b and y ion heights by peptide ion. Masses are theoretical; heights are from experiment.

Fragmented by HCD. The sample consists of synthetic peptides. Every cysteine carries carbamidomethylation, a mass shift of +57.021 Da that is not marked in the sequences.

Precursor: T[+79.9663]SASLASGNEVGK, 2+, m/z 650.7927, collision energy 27
<pre>
	147.113 -- 30 (y1)
	204.134 -- 200 (y2)
	269.053 -- 50 (b2)
	303.203 -- 70 (y3)
	340.090 -- 100 (b3)
	427.122 -- 20 (b4)
	432.245 -- 20 (y4)
	481.251 -- 30 (y10^2+)
	516.770 -- 30 (y11^2+)
	546.288 -- 30 (y5)
	603.310 -- 210 (y6)
	690.342 -- 490 (y7)
	761.379 -- 860 (y8)
	874.463 -- 260 (y9)
	961.495 -- 1000 (y10)
	1032.532 -- 90 (y11)
	1119.564 -- 120 (y12)
</pre>

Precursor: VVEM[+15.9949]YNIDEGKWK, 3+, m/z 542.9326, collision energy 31
<pre>
	147.113 -- 180 (y1)
	199.144 -- 510 (b2)
	231.147 -- 20 (y3^2+)
	259.658 -- 30 (y4^2+)
	324.179 -- 10 (y5^2+)
	328.187 -- 90 (b3)
	333.192 -- 210 (y2)
	381.693 -- 70 (y6^2+)
	438.235 -- 20 (y7^2+)
	461.287 -- 410 (y3)
	475.222 -- 30 (b4)
	495.256 -- 70 (y8^2+)
	518.309 -- 690 (y4)
	576.788 -- 140 (y9^2+)
	638.285 -- 30 (b5)
	647.351 -- 1000 (y5)
	647.803 -- 30 (b11^2+)
	650.306 -- 260 (y10^2+)
	714.827 -- 440 (y11^2+)
	740.842 -- 10 (b12^2+)
	752.328 -- 50 (b6)
	762.378 -- 410 (y6)
	764.361 -- 260 (y12^2+)
	865.412 -- 30 (b7)
	875.462 -- 160 (y7)
	989.505 -- 160 (y8)
	1109.482 -- 50 (b9)
	1152.568 -- 150 (y9)
	1299.604 -- 30 (y10)
</pre>

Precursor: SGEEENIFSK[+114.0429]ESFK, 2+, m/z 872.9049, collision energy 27
<pre>
	145.061 -- 50 (b2)
	147.113 -- 70 (y1)
	274.103 -- 140 (b3)
	294.181 -- 60 (y2)
	381.213 -- 160 (y3)
	403.146 -- 140 (b4)
	510.256 -- 150 (y4)
	532.189 -- 110 (b5)
	646.231 -- 130 (b6)
	671.836 -- 20 (y10^2+)
	736.357 -- 50 (y11^2+)
	752.394 -- 110 (y5)
	759.316 -- 230 (b7)
	800.878 -- 40 (y12^2+)
	839.426 -- 420 (y6)
	906.384 -- 50 (b8)
	986.494 -- 1000 (y7)
	993.416 -- 20 (b9)
	1099.578 -- 240 (y8)
	1213.621 -- 310 (y9)
	1235.554 -- 20 (b10)
	1342.664 -- 190 (y10)
	1364.596 -- 30 (b11)
	1451.629 -- 20 (b12)
	1471.706 -- 70 (y11)
</pre>

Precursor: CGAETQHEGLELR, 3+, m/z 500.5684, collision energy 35
<pre>
	175.119 -- 740 (y1)
	218.059 -- 300 (b2)
	288.203 -- 700 (y2)
	289.096 -- 240 (b3)
	417.246 -- 90 (y3)
	427.230 -- 400 (y7^2+)
	491.259 -- 60 (y8^2+)
	541.783 -- 370 (y9^2+)
	587.351 -- 1000 (y5)
	606.304 -- 240 (y10^2+)
	641.823 -- 200 (y11^2+)
	670.334 -- 470 (y12^2+)
	716.394 -- 990 (y6)
	853.453 -- 700 (y7)
	981.511 -- 80 (y8)
	1082.559 -- 60 (y9)
</pre>

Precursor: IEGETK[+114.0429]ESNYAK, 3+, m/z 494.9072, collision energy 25
<pre>
	147.113 -- 90 (y1)
	218.150 -- 110 (y2)
	243.134 -- 450 (b2)
	300.155 -- 30 (b3)
	381.213 -- 70 (y3)
	386.695 -- 30 (b6^2+)
	429.198 -- 30 (b4)
	451.217 -- 30 (b7^2+)
	477.238 -- 80 (y7^2+)
	527.762 -- 260 (y8^2+)
	530.246 -- 70 (b5)
	582.288 -- 330 (y5)
	592.283 -- 170 (y9^2+)
	620.794 -- 1000 (y10^2+)
	685.315 -- 720 (y11^2+)
	711.331 -- 420 (y6)
	953.469 -- 70 (y7)
	1054.516 -- 60 (y8)
</pre>

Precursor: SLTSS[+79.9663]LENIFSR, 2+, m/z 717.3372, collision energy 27
<pre>
	175.119 -- 210 (y1)
	201.123 -- 910 (b2)
	262.151 -- 400 (y2)
	302.171 -- 490 (b3)
	409.219 -- 1000 (y3)
	522.303 -- 310 (y4)
	617.279 -- 580 (y10^2+)
	636.346 -- 760 (y5)
	765.389 -- 1000 (y6)
	878.473 -- 380 (y7)
	1045.471 -- 440 (y8)
	1132.503 -- 450 (y9)
	1233.551 -- 490 (y10)
</pre>

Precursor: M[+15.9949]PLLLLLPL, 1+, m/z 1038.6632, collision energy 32
<pre>
	229.155 -- 80 (y2)
	245.095 -- 270 (b2)
	342.239 -- 20 (y3)
	358.180 -- 450 (b3)
	455.323 -- 40 (y4)
	471.264 -- 680 (b4)
	584.348 -- 1000 (b5)
	697.432 -- 800 (b6)
	810.516 -- 130 (b7)
</pre>

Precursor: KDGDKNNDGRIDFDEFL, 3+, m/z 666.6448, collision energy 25
<pre>
	132.102 -- 250 (y1)
	279.170 -- 250 (y2)
	416.178 -- 20 (b4)
	444.196 -- 20 (b8^2+)
	664.813 -- 50 (b12^2+)
	738.347 -- 30 (b13^2+)
	795.861 -- 140 (b14^2+)
	860.382 -- 1000 (b15^2+)
	887.385 -- 10 (b8)
	933.916 -- 480 (b16^2+)
	935.416 -- 30 (y16^2+)
</pre>